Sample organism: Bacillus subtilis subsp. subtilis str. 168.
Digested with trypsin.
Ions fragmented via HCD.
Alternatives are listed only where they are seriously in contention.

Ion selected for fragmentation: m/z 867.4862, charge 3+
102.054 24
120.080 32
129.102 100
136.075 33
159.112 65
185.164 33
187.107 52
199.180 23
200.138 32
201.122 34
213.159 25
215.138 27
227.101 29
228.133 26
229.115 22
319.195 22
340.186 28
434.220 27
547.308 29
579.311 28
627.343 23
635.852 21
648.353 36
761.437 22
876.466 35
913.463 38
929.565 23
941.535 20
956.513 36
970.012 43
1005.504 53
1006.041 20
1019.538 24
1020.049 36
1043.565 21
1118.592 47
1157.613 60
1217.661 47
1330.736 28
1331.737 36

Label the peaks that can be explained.
102.054: immonium E, 129.102: y(1)-18, 159.112: a(2), 185.164: internal VL-28, 187.107: b(2), 200.138: y(2)-18, 201.122: y(2)-17, 213.159: internal VL, 215.138: internal LT, 228.133: internal NI, 229.115: internal ID, 319.195: y(3), 434.220: y(4), 547.308: y(5), 579.311: b(11)^2, 627.343: b(12)-17^2, 635.852: b(12)^2, 648.353: y(6), 761.437: y(7), 876.466: y(8), 1005.504: y(9), 1043.565: b(10), 1118.592: y(10), 1157.613: b(11), 1217.661: y(11), 1330.736: y(12), 1331.737: y(12) iso1

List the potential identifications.
SVLSSKVIDNNIIVLEDLTLDTAK, 0.99

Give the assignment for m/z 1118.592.
You are looking at y(10) at m/z 1118.592, which corresponds to the last 10 residues (LEDLTLDTAK), charge 1+.